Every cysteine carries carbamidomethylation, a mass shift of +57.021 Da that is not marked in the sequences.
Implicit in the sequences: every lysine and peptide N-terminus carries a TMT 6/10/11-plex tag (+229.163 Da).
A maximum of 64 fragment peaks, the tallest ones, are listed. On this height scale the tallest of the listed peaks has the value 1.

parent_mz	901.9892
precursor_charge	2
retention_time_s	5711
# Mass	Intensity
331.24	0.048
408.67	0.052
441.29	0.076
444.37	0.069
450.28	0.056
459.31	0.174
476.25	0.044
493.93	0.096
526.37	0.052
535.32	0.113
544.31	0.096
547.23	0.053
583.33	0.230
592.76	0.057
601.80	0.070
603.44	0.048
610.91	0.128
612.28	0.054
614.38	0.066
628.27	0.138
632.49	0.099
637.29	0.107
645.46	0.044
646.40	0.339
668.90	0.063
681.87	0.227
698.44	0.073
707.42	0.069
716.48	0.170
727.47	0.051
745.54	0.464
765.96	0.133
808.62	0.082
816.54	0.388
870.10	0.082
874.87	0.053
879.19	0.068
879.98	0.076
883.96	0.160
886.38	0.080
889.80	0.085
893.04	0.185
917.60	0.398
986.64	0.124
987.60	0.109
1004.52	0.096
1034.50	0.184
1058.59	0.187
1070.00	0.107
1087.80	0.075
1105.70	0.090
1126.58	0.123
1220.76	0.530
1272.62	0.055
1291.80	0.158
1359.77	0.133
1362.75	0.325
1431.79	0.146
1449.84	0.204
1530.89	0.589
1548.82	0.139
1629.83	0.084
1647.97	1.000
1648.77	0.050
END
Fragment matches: 441.29 -> y(4), 583.33 -> y(6) +AA, 698.44 -> y(7) +D, 886.38 -> y(9) +ST, 1058.59 -> y(11) +AT, 1272.62 -> y(13) +TI, 1359.77 -> y(14) +S, 331.24 -> b(1) +T, 444.37 -> b(2) +L, 632.49 -> b(4) +ST, 745.54 -> b(5) +I, 816.54 -> b(6) +A, 917.60 -> b(7) +T, 1004.52 -> b(8) +S, 1105.70 -> b(9) +T, 1220.76 -> b(10) +D, 1291.80 -> b(11) +A, 1362.75 -> b(12) +A, 1449.84 -> b(13) +S, 1548.82 -> b(14) +V, 1647.97 -> b(15) +V, 614.38 -> b(4)-H2O, 727.47 -> b(5)-H2O, 986.64 -> b(8)-H2O, 1087.80 -> b(9)-H2O, 1431.79 -> b(13)-H2O, 1530.89 -> b(14)-H2O, 893.04 -> parent-H2O++, 1648.77 -> b(15) 13C
Assignment: TLSTIATSTDAASVVH 99%
Molecular formula: C74[13C]4H132N19[15N]O28
Theoretical neutral mass: 1801.9624 Da
Explained intensity: 63%
Backbone bonds with an ion: 15 of 15
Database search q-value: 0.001
Neutral mass: 1801.964 Da
Order not fixed by the main ion series: none

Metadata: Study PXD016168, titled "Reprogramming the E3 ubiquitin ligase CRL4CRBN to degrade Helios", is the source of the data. The origin of the sample is Homo sapiens. Experimental condition: run type: fraction series; strain: Jurkat; material: cells; health: T-cell acute lymphoblastic leukemia cell line; time: 4 hours; tmt channels: vehicle (DMSO) x3, ALV1 1 µM, ALV2 1 µM; fraction: 10. Proteins were subjected to digestion with trypsin. MS/MS on Orbitrap Fusion Lumos, fragmentation by CID. MS2 resolution: low (0.5 m/z tolerance).